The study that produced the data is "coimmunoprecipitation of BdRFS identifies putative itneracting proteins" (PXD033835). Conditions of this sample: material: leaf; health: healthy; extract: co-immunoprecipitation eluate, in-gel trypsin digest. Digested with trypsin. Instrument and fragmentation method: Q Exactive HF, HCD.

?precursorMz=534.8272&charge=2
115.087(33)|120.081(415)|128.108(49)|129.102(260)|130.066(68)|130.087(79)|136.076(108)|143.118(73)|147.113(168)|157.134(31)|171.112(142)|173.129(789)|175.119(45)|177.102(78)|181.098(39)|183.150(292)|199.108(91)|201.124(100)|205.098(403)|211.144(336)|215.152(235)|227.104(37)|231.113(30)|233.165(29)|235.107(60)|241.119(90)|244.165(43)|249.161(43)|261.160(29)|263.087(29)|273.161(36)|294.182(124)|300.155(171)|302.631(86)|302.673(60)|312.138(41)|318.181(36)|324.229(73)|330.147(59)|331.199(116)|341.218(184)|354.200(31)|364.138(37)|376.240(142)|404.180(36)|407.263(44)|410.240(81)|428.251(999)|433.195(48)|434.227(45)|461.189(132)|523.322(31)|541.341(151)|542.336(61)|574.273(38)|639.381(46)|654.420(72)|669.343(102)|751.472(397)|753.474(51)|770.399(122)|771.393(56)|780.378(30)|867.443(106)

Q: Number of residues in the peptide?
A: 10 amino acid residues.

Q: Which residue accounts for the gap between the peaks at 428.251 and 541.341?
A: The step is 113.090; leucine or isoleucine (L/I) has residue mass 113.084 and matches it.

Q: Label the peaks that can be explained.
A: y4 at 428.251, imm F at 120.081, b2 at 205.098, y7 at 751.472, y1-H2O at 129.102, y1 at 147.113, y5 at 541.341, y7^2 at 376.240, y3 at 331.199, y4-H2O at 410.240, y1-NH3 at 130.087, a2 at 177.102, int. LPL at 324.229, y6 at 654.420, b3 at 318.181, y5-H2O at 523.322

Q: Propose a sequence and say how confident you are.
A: FGLPLLPPSK (prob. 99%)

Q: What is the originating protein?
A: Esterase (LOC100843674, I1HZ92), residues 90 to 99 (not unique: other genes encoding it, 4).